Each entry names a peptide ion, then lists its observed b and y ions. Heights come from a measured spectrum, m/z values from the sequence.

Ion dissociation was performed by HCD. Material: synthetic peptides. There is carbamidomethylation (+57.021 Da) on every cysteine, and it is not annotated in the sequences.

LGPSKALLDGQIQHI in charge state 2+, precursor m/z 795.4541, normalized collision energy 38
• m=171.113;h=5 b2
• m=268.166;h=5 b3
• m=269.161;h=100 y2
• m=355.198;h=4 b4
• m=397.219;h=16 y3
• m=483.293;h=8 b5
• m=510.303;h=10 y4
• m=540.806;h=3 b11^2
• m=554.330;h=20 b6
• m=667.414;h=14 b7
• m=695.383;h=18 y6
• m=738.912;h=6 y14^2
• m=780.498;h=9 b8
• m=810.410;h=14 y7
• m=895.525;h=7 b9
• m=923.495;h=21 y8
• m=1036.579;h=12 y9
• m=1080.605;h=15 b11
• m=1107.616;h=17 y10
• m=1193.689;h=5 b12
• m=1322.743;h=7 y12

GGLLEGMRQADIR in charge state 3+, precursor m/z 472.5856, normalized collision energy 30
• m=115.050;h=2 b2
• m=175.119;h=8 y1
• m=228.134;h=21 b3
• m=288.203;h=100 y2
• m=341.218;h=2 b4
• m=403.230;h=1 y3
• m=445.237;h=2 y7^2
• m=473.748;h=32 y8^2
• m=538.269;h=62 y9^2
• m=594.811;h=68 y10^2
• m=602.326;h=2 y5
• m=651.353;h=9 y11^2

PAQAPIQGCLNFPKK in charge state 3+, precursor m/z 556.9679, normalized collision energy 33
• m=147.113;h=22 y1
• m=169.097;h=21 b2
• m=260.168;h=2 y4^2
• m=275.208;h=7 y2
• m=297.156;h=40 b3
• m=368.193;h=100 b4
• m=372.261;h=53 y3
• m=453.747;h=3 y7^2
• m=465.246;h=54 b5
• m=482.258;h=7 y8^2
• m=519.329;h=17 y4
• m=546.287;h=4 y9^2
• m=578.330;h=38 b6
• m=602.829;h=2 y10^2
• m=633.372;h=24 y5
• m=651.355;h=25 y11^2
• m=686.874;h=10 y12^2
• m=706.388;h=5 b7
• m=746.456;h=18 y6
• m=763.410;h=4 b8
• m=786.422;h=4 y14^2
• m=906.487;h=13 y7
• m=923.440;h=3 b9
• m=963.508;h=56 y8
• m=1036.524;h=1 b10
• m=1091.567;h=16 y9
• m=1150.567;h=1 b11
• m=1204.651;h=2 y10
• m=1301.703;h=5 y11
• m=1372.741;h=1 y12

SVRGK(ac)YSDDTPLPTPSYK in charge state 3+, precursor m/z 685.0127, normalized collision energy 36
• m=147.113;h=7 y1
• m=187.108;h=3 b2
• m=199.108;h=12 y3^2
• m=285.672;h=5 b5^2
• m=310.176;h=14 y2
• m=343.209;h=8 b3
• m=346.684;h=9 y6^2
• m=367.203;h=5 b6^2
• m=397.208;h=11 y3
• m=400.230;h=2 b4
• m=410.719;h=4 b7^2
• m=451.753;h=3 y8^2
• m=468.233;h=2 b8^2
• m=494.261;h=100 y4
• m=525.746;h=1 b9^2
• m=570.336;h=30 b5
• m=576.270;h=9 b10^2
• m=595.309;h=12 y5
• m=624.796;h=1 b11^2
• m=692.361;h=99 y6
• m=733.399;h=22 b6
• m=805.445;h=14 y7
• m=820.431;h=10 b7
• m=902.498;h=40 y8
• m=935.458;h=28 b8
• m=1003.546;h=1 y9
• m=1050.485;h=66 b9
• m=1151.533;h=25 b10

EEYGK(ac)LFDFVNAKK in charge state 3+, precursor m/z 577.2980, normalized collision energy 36
• m=147.113;h=16 y1
• m=259.092;h=21 b2
• m=275.208;h=30 y2
• m=346.245;h=24 y3
• m=353.716;h=4 y6^2
• m=460.288;h=79 y4
• m=484.764;h=13 y8^2
• m=541.306;h=5 y9^2
• m=559.356;h=48 y5
• m=626.358;h=4 y10^2
• m=649.283;h=5 b5
• m=654.869;h=14 y11^2
• m=706.425;h=63 y6
• m=762.367;h=4 b6
• m=821.452;h=95 y7
• m=968.520;h=100 y8
• m=1081.604;h=63 y9

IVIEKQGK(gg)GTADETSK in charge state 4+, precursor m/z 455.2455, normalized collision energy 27
• m=147.113;h=8 y1
• m=213.160;h=49 b2
• m=234.145;h=11 y2
• m=290.135;h=3 y5^2
• m=325.653;h=2 y6^2
• m=326.244;h=2 b3
• m=335.193;h=19 y3
• m=376.177;h=1 y7^2
• m=455.232;h=7 y12^3
• m=464.235;h=18 y4
• m=525.757;h=5 y9^2
• m=535.941;h=50 y14^3
• m=554.267;h=6 y10^2
• m=568.964;h=12 y15^3
• m=579.262;h=29 y5
• m=618.297;h=3 y11^2
• m=650.299;h=24 y6
• m=682.344;h=54 y12^2
• m=742.391;h=3 b13^2
• m=746.866;h=100 y13^2
• m=751.347;h=9 y7
• m=803.408;h=16 y14^2
• m=808.368;h=28 y8
• m=1107.528;h=3 y10
• m=1235.586;h=1 y11

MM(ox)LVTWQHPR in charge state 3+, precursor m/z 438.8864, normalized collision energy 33
• m=175.119;h=44 y1
• m=205.119;h=13 y3^2
• m=272.172;h=100 y2
• m=279.083;h=22 b2
• m=362.188;h=16 y5^2
• m=392.167;h=18 b3
• m=409.231;h=96 y3
• m=412.712;h=39 y6^2
• m=462.246;h=15 y7^2
• m=537.289;h=70 y4
• m=592.306;h=4 y9^2
• m=723.369;h=64 y5
• m=824.416;h=89 y6
• m=923.485;h=17 y7

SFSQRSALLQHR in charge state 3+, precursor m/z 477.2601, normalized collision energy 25
• m=175.119;h=2 y1
• m=235.108;h=7 b2
• m=277.164;h=4 y4^2
• m=312.178;h=3 y2
• m=333.706;h=3 y5^2
• m=382.688;h=1 b7^2
• m=439.230;h=2 b8^2
• m=440.236;h=9 y3
• m=490.791;h=1 y8^2
• m=495.772;h=1 b9^2
• m=553.320;h=9 y4
• m=554.820;h=4 y9^2
• m=598.336;h=100 y10^2
• m=666.405;h=4 y5
• m=671.871;h=8 y11^2
• m=764.369;h=5 b7
• m=877.453;h=6 b8

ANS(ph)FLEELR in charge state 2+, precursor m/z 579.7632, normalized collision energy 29
• m=175.119;h=15 y1
• m=186.087;h=31 b2
• m=288.203;h=34 y2
• m=353.086;h=9 b3
• m=417.246;h=31 y3
• m=500.154;h=2 b4
• m=544.245;h=2 y8^2
• m=546.288;h=100 y4
• m=659.372;h=92 y5
• m=806.441;h=36 y6
• m=973.439;h=19 y7

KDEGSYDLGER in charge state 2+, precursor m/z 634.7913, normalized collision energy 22
• m=175.119;h=19 y1
• m=244.129;h=29 b2
• m=361.183;h=11 y3
• m=373.172;h=24 b3
• m=430.193;h=2 b4
• m=474.267;h=100 y4
• m=517.225;h=5 b5
• m=570.744;h=3 y10^2
• m=589.294;h=13 y5
• m=680.289;h=4 b6
• m=752.357;h=13 y6
• m=795.316;h=67 b7
• m=839.389;h=11 y7
• m=896.411;h=35 y8
• m=908.400;h=5 b8
• m=1025.453;h=41 y9
• m=1094.464;h=12 b10
• m=1140.480;h=89 y10

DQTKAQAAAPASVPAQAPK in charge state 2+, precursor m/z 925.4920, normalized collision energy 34
• m=147.113;h=7 y1
• m=244.093;h=35 b2
• m=244.166;h=44 y2
• m=315.203;h=17 y3
• m=345.140;h=18 b3
• m=443.261;h=8 y4
• m=473.235;h=4 b4
• m=514.298;h=3 y5
• m=527.270;h=4 b11^2
• m=544.273;h=22 b5
• m=611.351;h=100 y6
• m=672.331;h=8 b6
• m=704.365;h=5 b15^2
• m=710.420;h=5 y7
• m=743.368;h=6 b7
• m=753.425;h=3 y16^2
• m=797.452;h=6 y8
• m=803.949;h=2 y17^2
• m=814.405;h=5 b8
• m=885.442;h=12 b9
• m=965.541;h=38 y10
• m=1036.579;h=13 y11
• m=1107.616;h=11 y12
• m=1140.564;h=1 b12
• m=1178.653;h=10 y13
• m=1239.633;h=4 b13
• m=1306.711;h=5 y14
• m=1377.749;h=7 y15
• m=1606.818;h=1 b17

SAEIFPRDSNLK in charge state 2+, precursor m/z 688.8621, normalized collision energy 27
• m=147.113;h=40 y1
• m=159.076;h=40 b2
• m=288.119;h=100 b3
• m=401.203;h=40 b4
• m=545.306;h=40 y9^2
• m=609.828;h=60 y10^2
• m=829.453;h=100 y7
• m=916.452;h=40 b8
• m=976.521;h=80 y8
• m=1089.605;h=40 y9
• m=1117.527;h=40 b10
• m=1230.611;h=40 b11